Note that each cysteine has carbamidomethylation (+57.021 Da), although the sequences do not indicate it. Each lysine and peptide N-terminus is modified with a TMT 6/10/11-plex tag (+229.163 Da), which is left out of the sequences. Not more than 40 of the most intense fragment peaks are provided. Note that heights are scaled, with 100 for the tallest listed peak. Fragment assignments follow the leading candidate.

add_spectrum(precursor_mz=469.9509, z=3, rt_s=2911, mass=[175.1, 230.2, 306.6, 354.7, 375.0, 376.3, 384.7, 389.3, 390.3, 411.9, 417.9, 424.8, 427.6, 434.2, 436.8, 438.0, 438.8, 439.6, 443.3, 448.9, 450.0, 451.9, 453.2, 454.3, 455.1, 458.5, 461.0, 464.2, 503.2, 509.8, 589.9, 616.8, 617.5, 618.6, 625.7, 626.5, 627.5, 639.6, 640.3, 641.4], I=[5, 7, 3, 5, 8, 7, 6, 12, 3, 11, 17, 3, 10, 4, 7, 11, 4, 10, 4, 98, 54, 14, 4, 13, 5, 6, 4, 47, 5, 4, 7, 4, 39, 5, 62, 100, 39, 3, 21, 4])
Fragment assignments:
y1	175.1
y6++	509.8
b2	503.2
b3	640.3
b4++	389.3
b6++	617.5
b6+++	411.9
precursor-H2O+++	464.2
b3 iso1	641.4
Leading candidate: CIHHVKR (confident, 99%)
Calculated mass: 1406.8335 Da
Error: -1.8 ppm
Intensity explained: 22%
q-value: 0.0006
Organism: Rattus norvegicus
Neutral mass: 1406.831 Da

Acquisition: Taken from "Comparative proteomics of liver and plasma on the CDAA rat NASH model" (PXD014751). Sample from Rattus norvegicus. Experimental condition: strain: Han Wistar (RjHan:WI); time: 12 weeks on diet; diet: CDAA and CSAA animals mixed in one TMT plex. Digest: trypsin. Run on Orbitrap Fusion Lumos, fragmented with CID. Low-resolution MS/MS; allow 0.5 m/z on fragment masses.